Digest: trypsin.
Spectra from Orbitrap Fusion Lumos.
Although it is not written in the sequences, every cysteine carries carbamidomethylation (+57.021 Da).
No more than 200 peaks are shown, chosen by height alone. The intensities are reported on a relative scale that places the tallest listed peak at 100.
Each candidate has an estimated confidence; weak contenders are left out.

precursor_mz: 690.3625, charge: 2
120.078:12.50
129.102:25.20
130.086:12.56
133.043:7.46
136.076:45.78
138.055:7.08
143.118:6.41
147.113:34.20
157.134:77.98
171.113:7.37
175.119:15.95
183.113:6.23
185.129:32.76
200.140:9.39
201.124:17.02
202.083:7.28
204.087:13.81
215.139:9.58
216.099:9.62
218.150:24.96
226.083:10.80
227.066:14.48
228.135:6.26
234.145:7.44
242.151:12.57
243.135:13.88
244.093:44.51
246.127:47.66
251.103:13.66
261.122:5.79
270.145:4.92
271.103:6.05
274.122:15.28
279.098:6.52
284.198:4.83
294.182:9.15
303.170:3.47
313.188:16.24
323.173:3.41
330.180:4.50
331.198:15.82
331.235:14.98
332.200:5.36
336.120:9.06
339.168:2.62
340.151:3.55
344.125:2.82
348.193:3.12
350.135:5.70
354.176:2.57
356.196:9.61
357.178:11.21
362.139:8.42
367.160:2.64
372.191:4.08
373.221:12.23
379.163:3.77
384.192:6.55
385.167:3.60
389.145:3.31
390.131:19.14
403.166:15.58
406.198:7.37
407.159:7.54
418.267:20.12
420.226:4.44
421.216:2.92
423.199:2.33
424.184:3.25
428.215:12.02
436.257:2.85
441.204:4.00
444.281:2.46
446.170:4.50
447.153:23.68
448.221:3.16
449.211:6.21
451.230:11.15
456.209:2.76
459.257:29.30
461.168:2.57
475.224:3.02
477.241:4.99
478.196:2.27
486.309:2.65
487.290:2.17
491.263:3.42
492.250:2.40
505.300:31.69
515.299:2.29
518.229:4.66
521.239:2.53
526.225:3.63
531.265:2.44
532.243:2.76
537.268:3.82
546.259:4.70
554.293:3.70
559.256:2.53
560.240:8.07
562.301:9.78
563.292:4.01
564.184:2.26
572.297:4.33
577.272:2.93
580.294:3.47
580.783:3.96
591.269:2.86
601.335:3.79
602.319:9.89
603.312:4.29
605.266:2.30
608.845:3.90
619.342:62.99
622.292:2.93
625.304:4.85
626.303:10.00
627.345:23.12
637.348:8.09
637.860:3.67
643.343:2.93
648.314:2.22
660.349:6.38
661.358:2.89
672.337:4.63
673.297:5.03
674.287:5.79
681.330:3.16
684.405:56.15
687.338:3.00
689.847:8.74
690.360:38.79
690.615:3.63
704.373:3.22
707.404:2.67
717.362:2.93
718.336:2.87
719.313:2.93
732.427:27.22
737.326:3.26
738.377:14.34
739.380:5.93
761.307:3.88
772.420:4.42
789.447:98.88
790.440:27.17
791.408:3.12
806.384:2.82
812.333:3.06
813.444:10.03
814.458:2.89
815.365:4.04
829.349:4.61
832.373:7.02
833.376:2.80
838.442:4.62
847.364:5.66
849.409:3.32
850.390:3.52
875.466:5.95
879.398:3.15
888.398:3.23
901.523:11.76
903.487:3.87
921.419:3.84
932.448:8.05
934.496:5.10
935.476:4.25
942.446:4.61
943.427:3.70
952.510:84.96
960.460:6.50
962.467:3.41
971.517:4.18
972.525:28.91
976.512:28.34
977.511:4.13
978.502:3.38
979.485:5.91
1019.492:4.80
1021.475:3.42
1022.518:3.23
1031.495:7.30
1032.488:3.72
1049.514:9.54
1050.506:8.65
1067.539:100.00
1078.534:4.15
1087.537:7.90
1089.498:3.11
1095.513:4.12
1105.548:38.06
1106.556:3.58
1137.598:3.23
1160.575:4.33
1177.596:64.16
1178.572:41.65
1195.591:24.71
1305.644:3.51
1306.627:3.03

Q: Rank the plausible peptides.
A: ALQDYGLNSSLAK
Conf.: high, 99%

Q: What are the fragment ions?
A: 129.102 y1-H2O, 130.086 y1-NH3, 136.076 imm(Y), 143.118 int GL-CO, 147.113 y1, 157.134 a2, 171.113 int GL, 185.129 b2, 200.140 y2-H2O, 201.124 y2-NH3, 202.083 int NS, 216.099 int QD-CO, 218.150 y2, 228.135 int LN, 242.151 int LQ, 244.093 int QD, 251.103 int DY-CO, 279.098 int DY, 313.188 b3, 331.235 y3, 336.120 int DYG, 357.178 int LQD, 372.191 int GLNS, 407.159 int QDY, 418.267 y4, 428.215 b4, 448.221 int YGLN, 487.290 y5-H2O, 505.300 y5, 601.335 y6-H2O, 602.319 y6-NH3, 619.342 y6, 690.360 prec++, 732.427 y7, 772.420 y8-NH3, 789.447 y8, 934.496 y9-H2O, 952.510 y9, 962.467 b9, 1067.539 y10, 1177.596 y11-H2O, 1178.572 y11-NH3, 1195.591 y11

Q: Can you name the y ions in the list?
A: y1, y2, y3, y4, y5, y6, y7, y8, y9, y10 and y11.

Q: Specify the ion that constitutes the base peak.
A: For m/z 1067.539, the assignment is y10: the last 10 residues (DYGLNSSLAK), charge 1+.

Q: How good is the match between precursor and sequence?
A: Theoretical m/z 690.3619; mass error +0.9 ppm.

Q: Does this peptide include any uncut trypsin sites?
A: Missed cleavages: none.